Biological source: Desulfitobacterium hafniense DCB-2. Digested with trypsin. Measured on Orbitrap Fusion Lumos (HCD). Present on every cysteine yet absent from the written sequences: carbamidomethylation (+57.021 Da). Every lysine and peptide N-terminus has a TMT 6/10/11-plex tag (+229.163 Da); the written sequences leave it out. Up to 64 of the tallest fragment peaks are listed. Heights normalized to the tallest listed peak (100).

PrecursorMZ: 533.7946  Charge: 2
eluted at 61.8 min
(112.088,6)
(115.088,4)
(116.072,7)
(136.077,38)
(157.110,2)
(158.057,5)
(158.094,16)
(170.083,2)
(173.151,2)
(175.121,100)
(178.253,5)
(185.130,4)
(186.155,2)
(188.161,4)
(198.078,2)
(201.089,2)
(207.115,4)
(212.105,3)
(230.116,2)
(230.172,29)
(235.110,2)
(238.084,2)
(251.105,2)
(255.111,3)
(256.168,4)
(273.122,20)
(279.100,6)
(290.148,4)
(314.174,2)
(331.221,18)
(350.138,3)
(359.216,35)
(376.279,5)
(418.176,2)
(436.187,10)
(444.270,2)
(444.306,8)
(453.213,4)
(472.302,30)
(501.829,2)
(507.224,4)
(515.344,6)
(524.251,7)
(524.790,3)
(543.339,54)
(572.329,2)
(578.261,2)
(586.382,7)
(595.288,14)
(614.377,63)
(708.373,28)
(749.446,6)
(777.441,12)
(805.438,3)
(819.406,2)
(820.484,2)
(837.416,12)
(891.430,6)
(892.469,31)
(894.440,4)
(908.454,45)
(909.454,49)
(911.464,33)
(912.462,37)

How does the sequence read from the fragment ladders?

Since the precursor at m/z 533.7946 has charge 2+, its neutral mass is 1065.575 Da.

Starting from water plus a proton (19.018), the y series reads from the C-terminus:
y1 175.121: +156.103 = R
y2 290.148: +115.027 = D
y3 453.213: +163.065 = Y
y4 524.251: +71.038 = A
y5 595.288: +71.037 = A
y6 708.373: +113.085 = L/I
From the last y ion to the whole peptide (MH+): 358.21 = E with the terminal +229.16

The b series goes from the N-terminus, and its starting value is a proton (1.007):
b1 359.216: +358.209 = E with the terminal +229.16
b2 472.302: +113.086 = L/I
b3 543.339: +71.037 = A
b4 614.377: +71.038 = A
b5 777.441: +163.064 = Y
b6 892.469: +115.028 = D
Remainder from the last b ion to MH+ minus water: 156.10 = R

With a calculated mass of 1065.566 Da, ELAAYDR is the matched peptide. Caveat: nothing in these steps tells L from I.

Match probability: 0.99
Fragment ions:
175.121	y(1)
290.148	y(2)
453.213	y(3)
524.251	y(4)
595.288	y(5)
708.373	y(6)
359.216	b(1)
472.302	b(2)
543.339	b(3)
614.377	b(4)
777.441	b(5)
892.469	b(6)
157.110	y(1)-H2O
158.094	y(1)-NH3
273.122	y(2)-NH3
436.187	y(3)-NH3
507.224	y(4)-NH3
578.261	y(5)-NH3
331.221	a(1)
444.306	a(2)
515.344	a(3)
586.382	a(4)
749.446	a(5)
524.790	precursor-H2O++
185.130	int(LA)
207.115	int(AY-CO)
235.110	int(AY)
251.105	int(YD-CO)
256.168	int(LAA)
279.100	int(YD)
350.138	int(AYD)
112.088	imm(R-NH3)
136.077	imm(Y)
230.172	cleaved tag